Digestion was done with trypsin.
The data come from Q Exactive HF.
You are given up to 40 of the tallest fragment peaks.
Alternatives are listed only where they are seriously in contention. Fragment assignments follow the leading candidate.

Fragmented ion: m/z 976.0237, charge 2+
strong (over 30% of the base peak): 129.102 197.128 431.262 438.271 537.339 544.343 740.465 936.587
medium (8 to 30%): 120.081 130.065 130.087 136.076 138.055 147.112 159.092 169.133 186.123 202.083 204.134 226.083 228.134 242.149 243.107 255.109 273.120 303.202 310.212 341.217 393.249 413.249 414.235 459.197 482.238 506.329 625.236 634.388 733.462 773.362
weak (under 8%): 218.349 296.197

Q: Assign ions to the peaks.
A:
  147.112 y1+
  204.134 y2+
  303.202 y3+
  431.262 y4+
  544.343 y5+
  740.465 y7+
  936.587 y9+
  273.120 b3+
  459.197 b4+
  773.362 b7+
  129.102 y1-H2O+
  130.087 y1-NH3+
  186.123 y2-H2O+
  413.249 y4-H2O+
  414.235 y4-NH3+
  255.109 b3-H2O+
  169.133 internal PV-CO
  197.128 internal PV
  202.083 internal SN
  228.134 internal NI
  242.149 internal IQ
  243.107 internal NQ
  296.197 internal VPV
  310.212 internal PVI
  341.217 internal VIQ
  393.249 internal PVPV
  438.271 internal PVIQ
  506.329 internal PVPVI
  537.339 internal PVIQV
  634.388 internal PVPVIQ
  159.092 imm(W)

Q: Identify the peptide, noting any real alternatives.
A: GSQWSNINQPVPVIQVGK
How sure: 0.99
Next best: none in contention

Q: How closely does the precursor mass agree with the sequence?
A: Calculated m/z: 976.0234; error: +0.3 ppm.